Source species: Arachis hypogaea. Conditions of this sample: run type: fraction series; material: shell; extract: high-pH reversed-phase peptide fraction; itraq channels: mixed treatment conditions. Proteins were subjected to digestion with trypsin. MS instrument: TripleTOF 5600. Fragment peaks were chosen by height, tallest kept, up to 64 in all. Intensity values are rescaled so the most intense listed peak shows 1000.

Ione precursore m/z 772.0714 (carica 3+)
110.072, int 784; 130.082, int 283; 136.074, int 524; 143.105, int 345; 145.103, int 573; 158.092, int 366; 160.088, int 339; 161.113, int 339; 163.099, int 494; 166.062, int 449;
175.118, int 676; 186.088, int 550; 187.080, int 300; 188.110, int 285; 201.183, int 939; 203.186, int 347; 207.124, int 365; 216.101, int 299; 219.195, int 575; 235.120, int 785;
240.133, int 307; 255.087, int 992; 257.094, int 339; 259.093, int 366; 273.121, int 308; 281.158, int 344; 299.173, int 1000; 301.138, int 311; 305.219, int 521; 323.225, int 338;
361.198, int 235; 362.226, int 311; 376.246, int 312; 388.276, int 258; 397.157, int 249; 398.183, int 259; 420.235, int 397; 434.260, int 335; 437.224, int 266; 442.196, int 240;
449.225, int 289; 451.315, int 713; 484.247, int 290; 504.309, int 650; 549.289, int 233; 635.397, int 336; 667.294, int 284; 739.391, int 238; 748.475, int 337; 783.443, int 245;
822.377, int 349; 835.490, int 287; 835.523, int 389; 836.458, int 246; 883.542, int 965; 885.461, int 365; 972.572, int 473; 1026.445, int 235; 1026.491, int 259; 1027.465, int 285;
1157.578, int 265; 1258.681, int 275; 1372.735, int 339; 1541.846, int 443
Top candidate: NALFVPHYNTNAHSIIYALR
Certainty: 99%
Could also be: none found
Modified residues: none
Elemental formula: C107H160N30O28
Calculated monoisotopic mass: 2313.2018 Da
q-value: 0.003
Observed mass: 2313.192 Da
Matched peaks: {"175.118": "y1", "635.397": "y5", "748.475": "y6", "972.572": "y8", "1258.681": "y11", "1372.735": "y12", "885.461": "y15++", "186.088": "b2", "299.173": "b3", "1157.578": "b10", "281.158": "b3-H2O", "158.092": "a2", "398.183": "int. PHY", "110.072": "immonium H", "136.074": "immonium Y"}